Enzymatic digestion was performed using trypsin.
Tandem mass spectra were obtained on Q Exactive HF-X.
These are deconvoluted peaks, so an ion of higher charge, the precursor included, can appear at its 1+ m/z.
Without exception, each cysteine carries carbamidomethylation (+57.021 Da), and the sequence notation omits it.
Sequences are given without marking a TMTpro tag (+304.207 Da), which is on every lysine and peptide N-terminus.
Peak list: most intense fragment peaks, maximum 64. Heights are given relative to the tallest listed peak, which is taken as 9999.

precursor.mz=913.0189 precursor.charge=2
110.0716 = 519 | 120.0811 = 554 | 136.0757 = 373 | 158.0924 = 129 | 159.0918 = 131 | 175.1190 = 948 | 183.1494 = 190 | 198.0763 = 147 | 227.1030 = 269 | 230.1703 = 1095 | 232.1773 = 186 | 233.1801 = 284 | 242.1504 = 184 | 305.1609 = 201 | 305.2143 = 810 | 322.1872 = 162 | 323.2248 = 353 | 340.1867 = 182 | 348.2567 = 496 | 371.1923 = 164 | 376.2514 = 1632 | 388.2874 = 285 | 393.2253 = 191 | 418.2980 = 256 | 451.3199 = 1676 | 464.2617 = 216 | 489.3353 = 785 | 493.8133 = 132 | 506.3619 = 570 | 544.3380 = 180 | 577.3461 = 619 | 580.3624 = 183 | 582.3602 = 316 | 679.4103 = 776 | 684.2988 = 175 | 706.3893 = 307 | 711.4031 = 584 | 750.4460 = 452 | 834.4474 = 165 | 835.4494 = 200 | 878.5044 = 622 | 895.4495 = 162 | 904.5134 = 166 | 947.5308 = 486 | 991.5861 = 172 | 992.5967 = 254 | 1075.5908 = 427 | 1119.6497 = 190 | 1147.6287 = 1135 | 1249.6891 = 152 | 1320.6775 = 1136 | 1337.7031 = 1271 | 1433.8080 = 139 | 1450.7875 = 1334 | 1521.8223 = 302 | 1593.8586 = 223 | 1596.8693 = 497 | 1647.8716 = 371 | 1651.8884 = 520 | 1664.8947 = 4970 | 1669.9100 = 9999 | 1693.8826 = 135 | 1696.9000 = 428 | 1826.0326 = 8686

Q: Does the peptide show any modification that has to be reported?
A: Yes. Mods: oxidation to kynurenine on W3.

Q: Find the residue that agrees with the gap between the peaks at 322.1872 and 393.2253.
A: The gap amounts to 71.0381; the matching residue is alanine (A) at residue mass 71.0371.

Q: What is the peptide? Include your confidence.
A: ALW(kyn)AQLQELAAFR
Probability: 90%

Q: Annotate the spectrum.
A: Imm-F at 120.0811, y1-NH3 at 158.0924, Imm-W at 159.0918, y1 at 175.1190, y2-NH3 at 305.1609, cleaved tag at 305.2143, y2 at 322.1872, a1 at 348.2567, b1 at 376.2514, y3 at 393.2253, y4 at 464.2617, b2 at 489.3353, y5 at 577.3461, b3 at 679.4103, y6 at 706.3893, b4 at 750.4460, y7 at 834.4474, b5 at 878.5044, p-NH3++ at 904.5134, y8 at 947.5308, b6 at 991.5861, y9 at 1075.5908, b7 at 1119.6497